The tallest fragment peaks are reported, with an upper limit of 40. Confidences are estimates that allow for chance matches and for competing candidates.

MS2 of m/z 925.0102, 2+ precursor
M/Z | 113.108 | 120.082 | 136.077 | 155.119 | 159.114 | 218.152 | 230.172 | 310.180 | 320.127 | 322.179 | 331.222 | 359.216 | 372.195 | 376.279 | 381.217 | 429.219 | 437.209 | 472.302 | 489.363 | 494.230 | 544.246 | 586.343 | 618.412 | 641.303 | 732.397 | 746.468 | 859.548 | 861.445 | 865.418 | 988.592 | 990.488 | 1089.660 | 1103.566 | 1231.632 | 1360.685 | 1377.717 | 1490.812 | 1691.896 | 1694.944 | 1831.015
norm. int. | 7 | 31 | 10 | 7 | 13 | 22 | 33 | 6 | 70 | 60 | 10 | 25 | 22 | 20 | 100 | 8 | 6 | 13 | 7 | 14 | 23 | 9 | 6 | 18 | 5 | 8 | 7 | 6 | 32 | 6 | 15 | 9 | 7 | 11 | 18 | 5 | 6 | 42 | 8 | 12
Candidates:
1. (tmt)-ELNC(pam)TELQELK(tmt), near certain
Modifications: a TMT 6/10/11-plex tag on the N-terminus, propionamide on C4 and a TMT 6/10/11-plex tag on K11 | Chemical formula: C74[13C]8H139N17[15N]2O26S | Monoisotopic mass: 1848.0068 Da | Mass error: -0.5 ppm | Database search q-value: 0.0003 | Precursor neutral mass: 1848.006 Da | Order not shown by the fragments: none
Fragment assignments:
m/z 230.172: whole tag
m/z 331.222: a1
m/z 359.216: b1
m/z 376.279: y1
m/z 472.302: b2
m/z 489.363: y2
m/z 586.343: b3
m/z 618.412: y3
m/z 746.468: y4
m/z 859.548: y5
m/z 861.445: b5
m/z 988.592: y6
m/z 990.488: b6
m/z 1089.660: y7
m/z 1103.566: b7
m/z 1231.632: b8
m/z 1360.685: b9
m/z 1377.717: y9
m/z 1490.812: y10

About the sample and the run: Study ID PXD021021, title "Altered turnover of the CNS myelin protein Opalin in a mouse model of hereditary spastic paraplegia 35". Taxon: Mus musculus. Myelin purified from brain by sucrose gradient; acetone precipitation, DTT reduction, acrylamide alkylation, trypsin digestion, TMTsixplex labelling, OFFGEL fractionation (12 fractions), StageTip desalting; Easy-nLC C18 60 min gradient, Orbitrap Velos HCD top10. Recorded for this sample: material: brain myelin; mixed conditions: wild type and FA2H knockout at 6, 13 and 17 months. Digestion of the proteins employed trypsin. Instrument of acquisition: LTQ Orbitrap Velos. Peaks come from MaxQuant's processed lists, in which most multiply charged fragments are given as 1+.